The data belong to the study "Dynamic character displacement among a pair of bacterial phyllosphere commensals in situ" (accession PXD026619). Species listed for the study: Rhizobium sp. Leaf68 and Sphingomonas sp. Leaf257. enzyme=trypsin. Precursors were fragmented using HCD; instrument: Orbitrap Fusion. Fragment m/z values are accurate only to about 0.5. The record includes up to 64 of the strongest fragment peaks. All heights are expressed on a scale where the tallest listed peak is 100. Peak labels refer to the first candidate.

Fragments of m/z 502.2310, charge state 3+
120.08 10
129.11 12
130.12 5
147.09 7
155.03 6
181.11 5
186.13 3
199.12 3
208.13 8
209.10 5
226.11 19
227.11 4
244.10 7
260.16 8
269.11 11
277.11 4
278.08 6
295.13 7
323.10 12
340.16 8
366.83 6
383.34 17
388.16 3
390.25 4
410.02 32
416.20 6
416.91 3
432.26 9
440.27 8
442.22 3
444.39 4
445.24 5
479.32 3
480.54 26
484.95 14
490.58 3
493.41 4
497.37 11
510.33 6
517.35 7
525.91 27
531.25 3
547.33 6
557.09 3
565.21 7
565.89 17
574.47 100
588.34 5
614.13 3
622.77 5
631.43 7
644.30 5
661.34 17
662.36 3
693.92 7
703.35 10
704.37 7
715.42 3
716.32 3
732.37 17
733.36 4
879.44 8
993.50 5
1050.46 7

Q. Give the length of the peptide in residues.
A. A total of 13 residues.

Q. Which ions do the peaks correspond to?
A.
- immonium F, 120.08
- y1-H2O, 129.11
- y1, 147.09
- b2-H2O, 226.11
- b2, 244.10
- b3-H2O, 340.16
- y6++, 366.83
- y10+++, 383.34
- y3, 432.26
- y7++, 440.27
- y8++, 497.37
- y9++, 525.91
- y4, 547.33
- y10++, 574.47
- y11++, 631.43
- y5-NH3, 644.30
- y5, 661.34
- y5 13C, 662.36
- y6, 732.37
- y6 13C, 733.36
- y7, 879.44
- y8, 993.50
- y9, 1050.46

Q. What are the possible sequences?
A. ENNPGNFANDREK - 99%

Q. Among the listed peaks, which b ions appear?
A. b2.